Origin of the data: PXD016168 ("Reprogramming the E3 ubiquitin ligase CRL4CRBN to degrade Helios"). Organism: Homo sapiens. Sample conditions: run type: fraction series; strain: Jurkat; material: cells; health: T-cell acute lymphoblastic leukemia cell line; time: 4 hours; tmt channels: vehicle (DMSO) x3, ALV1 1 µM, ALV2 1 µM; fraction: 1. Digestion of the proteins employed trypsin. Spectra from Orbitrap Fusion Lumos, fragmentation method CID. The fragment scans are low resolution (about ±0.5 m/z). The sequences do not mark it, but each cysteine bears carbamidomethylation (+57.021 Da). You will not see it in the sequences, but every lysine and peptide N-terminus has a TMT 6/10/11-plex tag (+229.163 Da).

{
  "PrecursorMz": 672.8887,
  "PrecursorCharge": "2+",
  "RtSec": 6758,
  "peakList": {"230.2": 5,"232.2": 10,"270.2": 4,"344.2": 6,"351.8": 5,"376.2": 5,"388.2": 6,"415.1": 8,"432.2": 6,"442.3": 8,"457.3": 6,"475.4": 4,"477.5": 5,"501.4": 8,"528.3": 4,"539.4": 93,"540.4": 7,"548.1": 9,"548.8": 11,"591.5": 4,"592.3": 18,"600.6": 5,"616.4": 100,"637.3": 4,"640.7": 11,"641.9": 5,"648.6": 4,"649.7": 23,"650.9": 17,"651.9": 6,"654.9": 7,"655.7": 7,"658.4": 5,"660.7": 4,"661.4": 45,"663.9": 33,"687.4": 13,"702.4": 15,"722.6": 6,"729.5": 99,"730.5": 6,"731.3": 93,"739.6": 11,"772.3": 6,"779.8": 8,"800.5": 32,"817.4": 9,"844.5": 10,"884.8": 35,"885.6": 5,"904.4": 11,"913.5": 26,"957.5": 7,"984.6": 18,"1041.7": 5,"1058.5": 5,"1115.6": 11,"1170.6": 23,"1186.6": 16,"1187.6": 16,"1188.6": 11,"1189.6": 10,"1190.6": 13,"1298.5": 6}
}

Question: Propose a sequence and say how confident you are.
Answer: GTLDALLAGER
Match confidence: confident, 99%

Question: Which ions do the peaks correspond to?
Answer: 432.2 y4 | 658.4 y6 +LL | 729.5 y7 +A | 844.5 y8 +D | 957.5 y9 +L | 1058.5 y10 +T | 388.2 b2 +GT | 501.4 b3 +L | 616.4 b4 +D | 687.4 b5 +A | 800.5 b6 +L | 913.5 b7 +L | 984.6 b8 +A | 1041.7 b9 +G | 1170.6 b10 +E | 344.2 y3-NH3 | 415.1 y4-NH3 | 528.3 y5-NH3 | 663.9 parent-H2O++ | 730.5 y7 iso1

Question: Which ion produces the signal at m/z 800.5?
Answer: That's b6 at m/z 800.5, in other words the first 6 residues (GTLDAL), charge 1+.

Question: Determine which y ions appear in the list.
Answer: y4, y6, y7, y8, y9 and y10.

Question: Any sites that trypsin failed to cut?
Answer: There are none.

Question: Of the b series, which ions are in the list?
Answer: b2, b3, b4, b5, b6, b7, b8, b9 and b10.